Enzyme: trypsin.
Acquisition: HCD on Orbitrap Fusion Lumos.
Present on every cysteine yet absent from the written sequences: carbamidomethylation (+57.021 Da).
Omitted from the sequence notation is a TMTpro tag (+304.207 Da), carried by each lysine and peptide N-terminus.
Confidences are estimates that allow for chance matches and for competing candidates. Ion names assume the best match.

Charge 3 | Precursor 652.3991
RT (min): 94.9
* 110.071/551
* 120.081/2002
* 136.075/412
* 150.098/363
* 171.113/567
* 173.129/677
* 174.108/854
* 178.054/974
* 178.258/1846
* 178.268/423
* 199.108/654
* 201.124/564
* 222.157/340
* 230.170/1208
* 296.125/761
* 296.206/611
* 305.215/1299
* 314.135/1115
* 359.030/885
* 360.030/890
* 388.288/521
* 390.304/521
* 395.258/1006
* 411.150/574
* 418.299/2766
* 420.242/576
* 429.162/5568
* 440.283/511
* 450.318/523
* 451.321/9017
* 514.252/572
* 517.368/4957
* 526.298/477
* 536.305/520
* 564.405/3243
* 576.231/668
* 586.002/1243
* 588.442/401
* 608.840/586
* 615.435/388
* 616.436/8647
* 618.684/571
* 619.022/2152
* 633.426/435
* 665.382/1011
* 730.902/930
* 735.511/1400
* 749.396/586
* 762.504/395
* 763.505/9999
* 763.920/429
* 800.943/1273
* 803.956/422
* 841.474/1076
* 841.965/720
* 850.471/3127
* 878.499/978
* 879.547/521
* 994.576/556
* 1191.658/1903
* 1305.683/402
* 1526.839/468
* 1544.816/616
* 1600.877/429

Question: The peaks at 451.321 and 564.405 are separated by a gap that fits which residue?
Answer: The two peaks differ by 113.084; this matches leucine or isoleucine (L/I), residue mass 113.084.

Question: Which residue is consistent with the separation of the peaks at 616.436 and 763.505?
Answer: The observed gap, 147.069, agrees with the residue mass of phenylalanine (F), 147.068.

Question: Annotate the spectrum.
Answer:
| m/z | ion |
|---|---|
| 763.505 | b4 |
| 451.321 | y1 |
| 616.436 | b3 |
| 429.162 | int. PTDD |
| 517.368 | b2 |
| 564.405 | y2 |
| 418.299 | b1 |
| 120.081 | immonium F |
| 1191.658 | b8 |
| 735.511 | a4 |
| 305.215 | cleaved tag |
| 314.135 | int. PTD |
| 296.125 | int. PTD-H2O |
| 173.129 | int. IS-CO |
| 199.108 | int. PT |
| 171.113 | int. PT-CO |
| 201.124 | int. IS |
| 994.576 | y6 |
| 390.304 | a1 |
| 879.547 | y5 |
| 633.426 | y3-H2O |
| 588.442 | a3 |

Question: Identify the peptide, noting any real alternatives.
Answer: LVVFPTDDISLK (confident, 99%)